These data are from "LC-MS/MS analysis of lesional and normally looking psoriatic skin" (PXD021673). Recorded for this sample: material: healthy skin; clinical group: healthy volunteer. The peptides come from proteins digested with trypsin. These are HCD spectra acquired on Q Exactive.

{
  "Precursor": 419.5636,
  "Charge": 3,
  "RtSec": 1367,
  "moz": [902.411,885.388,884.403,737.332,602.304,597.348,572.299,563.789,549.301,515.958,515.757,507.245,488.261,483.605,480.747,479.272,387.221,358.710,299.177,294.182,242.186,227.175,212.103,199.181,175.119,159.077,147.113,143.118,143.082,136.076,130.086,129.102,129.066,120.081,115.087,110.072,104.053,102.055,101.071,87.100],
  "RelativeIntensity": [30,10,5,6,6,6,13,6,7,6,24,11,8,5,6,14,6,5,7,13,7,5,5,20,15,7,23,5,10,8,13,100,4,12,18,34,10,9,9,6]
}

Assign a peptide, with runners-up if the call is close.
ILKGNENGHFK
Probability correct: 99%

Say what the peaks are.
102.06 (immonium E), 110.07 (immonium H), 120.08 (immonium F), 129.10 (y1-H2O), 130.09 (y1-NH3), 147.11 (y1), 199.18 (a2), 227.18 (b2), 242.19 (internal LK), 294.18 (y2), 488.26 (y4), 507.25 (y9-NH3++), 515.76 (y9++), 563.79 (y10-NH3++), 572.30 (y10++), 602.30 (y5), 884.40 (y8-H2O), 885.39 (y8-NH3), 902.41 (y8)

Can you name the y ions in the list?
y1, y2, y4, y5, y8, y9 and y10.

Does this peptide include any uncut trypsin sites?
1, on the C-terminal side of K3.